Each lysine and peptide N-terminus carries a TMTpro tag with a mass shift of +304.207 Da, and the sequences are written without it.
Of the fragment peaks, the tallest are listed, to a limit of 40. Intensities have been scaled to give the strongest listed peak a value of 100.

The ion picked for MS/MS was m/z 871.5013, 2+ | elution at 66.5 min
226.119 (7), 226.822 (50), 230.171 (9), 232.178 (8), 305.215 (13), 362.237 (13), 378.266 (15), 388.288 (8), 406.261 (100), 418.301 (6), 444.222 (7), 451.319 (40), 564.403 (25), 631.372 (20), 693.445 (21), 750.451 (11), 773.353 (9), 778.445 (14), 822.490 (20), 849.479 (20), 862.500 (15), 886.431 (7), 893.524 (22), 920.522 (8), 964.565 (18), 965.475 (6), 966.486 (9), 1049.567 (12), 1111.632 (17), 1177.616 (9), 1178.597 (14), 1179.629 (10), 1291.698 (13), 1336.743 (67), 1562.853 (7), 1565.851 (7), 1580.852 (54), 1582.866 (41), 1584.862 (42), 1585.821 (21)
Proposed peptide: TPQFAAEELK
Reliability: near certain, 99%
Close rivals: none in contention
Monoisotopic mass: 1740.9907 Da; Mass error: -1.5 ppm; Share of listed intensity explained: 61%; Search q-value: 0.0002; Residues whose order the peaks leave open: P2-Q3
What each peak is:
226.119 7 int(PQ)
226.822 50 unknown
230.171 9 unknown
232.178 8 unknown
305.215 13 cleaved tag
362.237 13 unknown
378.266 15 a1
388.288 8 unknown
406.261 100 b1
418.301 6 unknown
444.222 7 int(PQFA)
451.319 40 y1
564.403 25 y2
631.372 20 b3
693.445 21 y3
750.451 11 a4
773.353 9 unknown
778.445 14 b4
822.490 20 y4
849.479 20 b5
862.500 15 parent-H2O 2+
886.431 7 unknown
893.524 22 y5
920.522 8 b6
964.565 18 y6
965.475 6 unknown
966.486 9 unknown
1049.567 12 b7
1111.632 17 y7
1177.616 9 unknown
1178.597 14 b8
1179.629 10 unknown
1291.698 13 b9
1336.743 67 y9
1562.853 7 unknown
1565.851 7 unknown
1580.852 54 unknown
1582.866 41 unknown
1584.862 42 unknown
1585.821 21 unknown

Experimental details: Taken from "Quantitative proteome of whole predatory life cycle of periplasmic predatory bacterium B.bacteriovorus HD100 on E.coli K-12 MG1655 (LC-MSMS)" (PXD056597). The material is from Bdellovibrio bacteriovorus HD100. Sample conditions: strain: HD100 and K-12 MG1655; material: cell pellet; genotype: wild type; medium: Ca/HEPES buffer. The sample was digested using trypsin. The instrument in this experiment was Orbitrap Fusion Lumos.